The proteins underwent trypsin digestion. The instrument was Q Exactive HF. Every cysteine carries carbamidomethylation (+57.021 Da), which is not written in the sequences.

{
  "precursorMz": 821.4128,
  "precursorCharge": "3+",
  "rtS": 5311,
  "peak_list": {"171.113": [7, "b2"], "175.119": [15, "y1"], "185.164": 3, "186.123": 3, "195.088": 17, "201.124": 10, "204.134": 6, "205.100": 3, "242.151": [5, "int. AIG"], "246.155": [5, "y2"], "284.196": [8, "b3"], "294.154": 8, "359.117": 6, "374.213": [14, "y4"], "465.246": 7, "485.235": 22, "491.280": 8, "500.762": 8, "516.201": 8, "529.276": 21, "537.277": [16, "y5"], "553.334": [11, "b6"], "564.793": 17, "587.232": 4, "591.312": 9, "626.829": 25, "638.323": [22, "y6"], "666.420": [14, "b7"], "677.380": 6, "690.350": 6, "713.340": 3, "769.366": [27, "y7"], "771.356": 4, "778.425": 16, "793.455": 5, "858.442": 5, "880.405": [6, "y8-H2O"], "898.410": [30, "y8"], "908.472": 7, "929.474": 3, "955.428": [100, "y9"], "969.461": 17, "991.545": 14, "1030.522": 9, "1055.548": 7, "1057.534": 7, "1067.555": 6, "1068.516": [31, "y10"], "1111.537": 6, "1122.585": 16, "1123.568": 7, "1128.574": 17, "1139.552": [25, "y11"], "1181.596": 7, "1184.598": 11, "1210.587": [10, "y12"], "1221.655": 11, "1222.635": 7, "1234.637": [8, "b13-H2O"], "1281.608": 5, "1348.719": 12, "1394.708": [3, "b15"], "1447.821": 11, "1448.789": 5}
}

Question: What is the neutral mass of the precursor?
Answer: 2461.217 Da; that is (m/z − 1.00728) times 3.

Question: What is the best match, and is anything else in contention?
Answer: LGIPTALTNDANAAAIGEMTYGAAR [99%]
Likely co-fragmented peptide: EVPHGGLPAAAGAIVMNVTSVSSLGK [z=3] - 204.134 = y2 | 491.280 = y5 | 677.380 = y7 | 778.425 = y8 | 858.442 = b9 | 991.545 = y10 | 1057.534 = b12 | 1122.585 = y11 | 1128.574 = b13 | 1221.655 = y12